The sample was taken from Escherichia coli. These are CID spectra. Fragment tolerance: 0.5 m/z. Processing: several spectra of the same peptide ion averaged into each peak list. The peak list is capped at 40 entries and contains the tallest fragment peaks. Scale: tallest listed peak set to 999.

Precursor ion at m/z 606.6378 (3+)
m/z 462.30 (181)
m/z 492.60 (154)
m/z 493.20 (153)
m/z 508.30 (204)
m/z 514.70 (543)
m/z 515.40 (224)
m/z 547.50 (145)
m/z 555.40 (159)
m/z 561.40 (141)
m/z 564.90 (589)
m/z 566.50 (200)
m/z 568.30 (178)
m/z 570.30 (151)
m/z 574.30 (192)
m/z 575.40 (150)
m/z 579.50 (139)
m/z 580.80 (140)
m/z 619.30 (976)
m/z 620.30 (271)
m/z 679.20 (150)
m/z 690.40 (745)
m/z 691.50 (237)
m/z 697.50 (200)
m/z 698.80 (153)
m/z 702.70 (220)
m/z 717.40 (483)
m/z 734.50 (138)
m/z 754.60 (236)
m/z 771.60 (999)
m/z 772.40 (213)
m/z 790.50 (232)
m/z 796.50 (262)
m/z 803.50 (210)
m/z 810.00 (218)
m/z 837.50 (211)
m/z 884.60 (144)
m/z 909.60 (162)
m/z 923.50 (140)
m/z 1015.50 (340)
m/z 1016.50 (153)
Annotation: 619.30 [y5], 690.40 [y6 +A], 803.50 [y7 +L], 514.70 [y10++ +PGA], 579.50 [y11++ +E], 771.60 [y15++], 574.30 [b5], 790.50 [b7 +SE], 1015.50 [b10 +PGA], 508.30 [b10++], 564.90 [b11++ +L], 620.30 [y5 M+1], 691.50 [y6 M+1], 1016.50 [b10 M+1]
Suggested sequence: FEPLSSEPGALAPLM(ox)DK (90%)
Explained intensity: 54%
Organism: Escherichia coli